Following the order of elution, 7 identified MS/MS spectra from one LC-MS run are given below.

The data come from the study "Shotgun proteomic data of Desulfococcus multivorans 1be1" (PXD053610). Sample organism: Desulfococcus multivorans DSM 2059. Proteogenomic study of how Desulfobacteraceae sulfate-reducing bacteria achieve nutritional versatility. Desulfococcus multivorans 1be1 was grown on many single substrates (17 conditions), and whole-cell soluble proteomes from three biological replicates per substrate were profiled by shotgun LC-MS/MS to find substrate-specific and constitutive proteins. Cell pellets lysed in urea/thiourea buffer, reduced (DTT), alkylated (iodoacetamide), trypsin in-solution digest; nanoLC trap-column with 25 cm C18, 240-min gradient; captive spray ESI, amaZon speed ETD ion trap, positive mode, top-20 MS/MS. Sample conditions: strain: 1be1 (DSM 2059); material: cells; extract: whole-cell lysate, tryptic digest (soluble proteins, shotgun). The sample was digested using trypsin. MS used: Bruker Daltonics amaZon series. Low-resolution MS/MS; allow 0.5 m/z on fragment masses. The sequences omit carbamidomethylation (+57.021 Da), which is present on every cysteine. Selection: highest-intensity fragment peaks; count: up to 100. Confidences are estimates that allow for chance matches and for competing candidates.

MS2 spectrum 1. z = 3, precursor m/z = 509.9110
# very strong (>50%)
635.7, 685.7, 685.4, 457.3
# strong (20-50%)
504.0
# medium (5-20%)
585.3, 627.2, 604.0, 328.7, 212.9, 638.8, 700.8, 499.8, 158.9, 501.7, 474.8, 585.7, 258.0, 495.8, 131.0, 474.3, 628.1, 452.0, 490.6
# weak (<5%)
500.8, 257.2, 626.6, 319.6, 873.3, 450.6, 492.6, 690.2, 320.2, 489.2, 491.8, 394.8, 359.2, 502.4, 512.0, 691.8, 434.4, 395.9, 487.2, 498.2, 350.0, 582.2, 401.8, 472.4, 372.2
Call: SAVTFNHDEHNEK 98%
Organism: Desulfococcus multivorans
Neutral mass: 1526.711 Da
What each peak is:
m/z 328.7: y5++
m/z 512.0: y8++
m/z 585.3: y9++
m/z 635.7: y10++
m/z 685.7: y11++
m/z 457.3: y11+++
m/z 158.9: b2
m/z 359.2: b4
m/z 501.7: b9++
m/z 372.2: y3-H2O
m/z 131.0: a2
m/z 504.0: precursor-H2O+++

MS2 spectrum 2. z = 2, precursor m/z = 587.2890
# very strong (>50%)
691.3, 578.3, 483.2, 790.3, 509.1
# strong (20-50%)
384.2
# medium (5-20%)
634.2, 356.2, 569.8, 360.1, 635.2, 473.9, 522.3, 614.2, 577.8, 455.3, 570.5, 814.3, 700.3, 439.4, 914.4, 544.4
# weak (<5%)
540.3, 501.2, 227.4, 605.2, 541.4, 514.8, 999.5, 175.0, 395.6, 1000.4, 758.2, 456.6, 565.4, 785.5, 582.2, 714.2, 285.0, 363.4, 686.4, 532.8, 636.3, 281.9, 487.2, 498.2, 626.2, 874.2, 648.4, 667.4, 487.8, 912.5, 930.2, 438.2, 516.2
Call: GVAGVVGCNNAR 99%
Organism: Desulfococcus multivorans
Neutral mass: 1172.563 Da
What each peak is:
m/z 175.0: y1
m/z 360.1: y3
m/z 634.2: y5
m/z 691.3: y6
m/z 790.3: y7
m/z 395.6: y7++
m/z 509.1: y10++
m/z 384.2: b5
m/z 483.2: b6
m/z 540.3: b7
m/z 700.3: b8
m/z 814.3: b9
m/z 522.3: b7-H2O
m/z 356.2: a5
m/z 578.3: precursor-H2O++

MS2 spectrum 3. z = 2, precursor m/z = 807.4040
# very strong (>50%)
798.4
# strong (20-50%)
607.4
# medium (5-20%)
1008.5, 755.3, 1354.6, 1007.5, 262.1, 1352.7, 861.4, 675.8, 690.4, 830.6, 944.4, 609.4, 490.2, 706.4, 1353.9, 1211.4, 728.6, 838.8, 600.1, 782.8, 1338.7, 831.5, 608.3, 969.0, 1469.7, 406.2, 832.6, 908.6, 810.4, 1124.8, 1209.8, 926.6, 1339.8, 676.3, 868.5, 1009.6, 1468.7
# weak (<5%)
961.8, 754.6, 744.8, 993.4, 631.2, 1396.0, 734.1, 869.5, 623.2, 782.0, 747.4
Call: FKESDVSMTVLDDK 99%
Organism: Desulfococcus multivorans
Neutral mass: 1612.793 Da
What each peak is:
m/z 262.1: y2
m/z 490.2: y4
m/z 690.4: y6
m/z 908.6: y8
m/z 1007.5: y9
m/z 1338.7: y12
m/z 734.1: y13++
m/z 607.4: b5
m/z 706.4: b6
m/z 1352.7: b12
m/z 1008.5: b9-NH3
m/z 798.4: precursor-H2O++
m/z 608.3: b5 M+1
m/z 1009.6: b9-NH3 M+1
m/z 1339.8: y12 M+1
m/z 1353.9: b12 M+1

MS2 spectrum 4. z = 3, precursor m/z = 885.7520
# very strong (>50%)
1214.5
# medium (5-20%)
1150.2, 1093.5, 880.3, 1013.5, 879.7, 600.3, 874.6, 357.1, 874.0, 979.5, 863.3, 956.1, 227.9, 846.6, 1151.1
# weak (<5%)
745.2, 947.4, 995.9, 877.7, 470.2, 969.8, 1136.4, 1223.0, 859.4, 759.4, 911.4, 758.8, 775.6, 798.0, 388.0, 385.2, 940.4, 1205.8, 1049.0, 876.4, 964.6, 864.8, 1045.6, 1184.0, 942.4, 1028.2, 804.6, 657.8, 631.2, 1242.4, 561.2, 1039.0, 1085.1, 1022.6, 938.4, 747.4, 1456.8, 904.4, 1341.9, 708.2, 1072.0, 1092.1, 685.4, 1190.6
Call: VQELCDCYATTDPLKEMSELPR 99%
Organism: Desulfococcus multivorans
Neutral mass: 2654.234 Da
What each peak is:
m/z 385.2: y3
m/z 600.3: y10++
m/z 657.8: y11++
m/z 758.8: y13++
m/z 956.1: y16++
m/z 1013.5: y17++
m/z 1093.5: y18++
m/z 1150.2: y19++
m/z 1214.5: y20++
m/z 227.9: b2
m/z 357.1: b3
m/z 470.2: b4
m/z 745.2: b6
m/z 1028.2: b17++
m/z 879.7: precursor-H2O+++

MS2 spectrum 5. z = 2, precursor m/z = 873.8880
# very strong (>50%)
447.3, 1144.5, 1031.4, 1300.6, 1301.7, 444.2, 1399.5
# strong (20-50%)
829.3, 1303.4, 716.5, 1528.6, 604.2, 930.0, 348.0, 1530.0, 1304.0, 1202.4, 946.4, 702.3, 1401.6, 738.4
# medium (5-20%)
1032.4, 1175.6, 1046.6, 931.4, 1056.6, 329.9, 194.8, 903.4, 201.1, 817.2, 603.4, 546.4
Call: AGDTVEEDDVLGVVEEA 99%
Organism: Desulfococcus multivorans
Neutral mass: 1745.761 Da
What each peak is:
m/z 348.0: y3
m/z 447.3: y4
m/z 546.4: y5
m/z 603.4: y6
m/z 716.5: y7
m/z 1303.4: y12
m/z 444.2: b5
m/z 702.3: b7
m/z 817.2: b8
m/z 1031.4: b10
m/z 1144.5: b11
m/z 1300.6: b13
m/z 1399.5: b14
m/z 1528.6: b15
m/z 201.1: y2-H2O
m/z 1032.4: b10 M+1
m/z 1301.7: b13 M+1

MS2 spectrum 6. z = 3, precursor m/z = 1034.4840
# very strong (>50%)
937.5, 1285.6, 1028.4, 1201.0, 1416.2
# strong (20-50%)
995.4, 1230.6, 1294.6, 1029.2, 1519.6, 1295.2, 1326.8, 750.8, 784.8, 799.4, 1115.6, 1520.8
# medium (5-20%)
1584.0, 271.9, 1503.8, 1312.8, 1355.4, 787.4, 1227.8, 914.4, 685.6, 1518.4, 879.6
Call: EIAGGNQEMNEMTLPCVLSIQTGINEPR 90%
Organism: Desulfococcus multivorans
Neutral mass: 3100.430 Da
What each peak is:
m/z 685.6: y6
m/z 914.4: y8
m/z 1227.8: y11
m/z 1326.8: y12
m/z 1584.0: y14
m/z 799.4: b8
m/z 1294.6: b24++
m/z 750.8: b14-H2O++
m/z 879.6: b16-H2O++
m/z 271.9: b6++ or y2

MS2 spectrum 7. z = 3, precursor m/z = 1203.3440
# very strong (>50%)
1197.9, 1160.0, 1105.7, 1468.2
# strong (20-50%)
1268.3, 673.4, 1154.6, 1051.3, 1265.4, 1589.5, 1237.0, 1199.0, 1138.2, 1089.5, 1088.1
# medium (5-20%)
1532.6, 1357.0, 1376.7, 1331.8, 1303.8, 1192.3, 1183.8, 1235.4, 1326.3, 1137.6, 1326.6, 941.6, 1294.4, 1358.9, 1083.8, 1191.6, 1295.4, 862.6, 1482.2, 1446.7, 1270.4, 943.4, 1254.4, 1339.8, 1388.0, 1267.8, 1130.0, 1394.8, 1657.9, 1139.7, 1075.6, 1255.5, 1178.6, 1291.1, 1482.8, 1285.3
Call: NLDDTSAIEDFIVPLKLPQAAEALLAADKIHYL 90%
Organism: Desulfococcus multivorans
Neutral mass: 3607.010 Da
What each peak is:
m/z 673.4: y5
m/z 862.6: y16++
m/z 1088.1: y20++
m/z 1137.6: y21++
m/z 1267.8: y23++
m/z 1446.7: y26++
m/z 1482.2: y27++
m/z 1051.3: y29+++
m/z 1089.5: y30+++
m/z 943.4: b17++
m/z 1468.2: b28++
m/z 1532.6: b29++
m/z 1105.7: b31+++
m/z 1160.0: b32+++
m/z 1139.7: y10-NH3
m/z 1339.8: b25++ or y12-NH3